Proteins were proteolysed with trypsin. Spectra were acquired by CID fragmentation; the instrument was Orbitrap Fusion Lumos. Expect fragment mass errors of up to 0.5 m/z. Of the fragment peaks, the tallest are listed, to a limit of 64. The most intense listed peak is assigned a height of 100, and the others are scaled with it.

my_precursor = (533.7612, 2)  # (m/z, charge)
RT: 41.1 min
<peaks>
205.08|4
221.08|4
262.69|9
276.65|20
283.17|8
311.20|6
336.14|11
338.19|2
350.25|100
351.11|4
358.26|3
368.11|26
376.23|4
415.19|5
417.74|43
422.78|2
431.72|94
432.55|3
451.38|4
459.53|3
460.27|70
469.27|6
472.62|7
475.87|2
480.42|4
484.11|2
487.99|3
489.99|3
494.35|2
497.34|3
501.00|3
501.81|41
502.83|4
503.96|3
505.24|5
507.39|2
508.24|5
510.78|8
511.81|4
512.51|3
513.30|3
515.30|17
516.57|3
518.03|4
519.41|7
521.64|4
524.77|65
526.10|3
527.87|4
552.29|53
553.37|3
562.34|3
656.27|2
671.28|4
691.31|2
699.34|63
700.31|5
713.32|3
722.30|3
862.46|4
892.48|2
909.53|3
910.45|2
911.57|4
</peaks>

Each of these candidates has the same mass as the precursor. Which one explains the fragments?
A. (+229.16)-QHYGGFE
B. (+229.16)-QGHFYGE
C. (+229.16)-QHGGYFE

Candidate B. The matched b and y ions number 2 for A, 11 for B and 4 for C.

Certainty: 0.99
Assignments: b4(2+) at 350.25, b5(2+) at 431.72, b6(2+) at 460.27, p-H2O(2+) at 524.77, b4 at 699.34, b3 at 552.29, y3 at 368.11, y4 at 515.30, b4+i at 700.31, b2 at 415.19, y2 at 205.08, b5 at 862.46, b1 at 358.26, b3+i at 553.37, y6-H2O at 691.31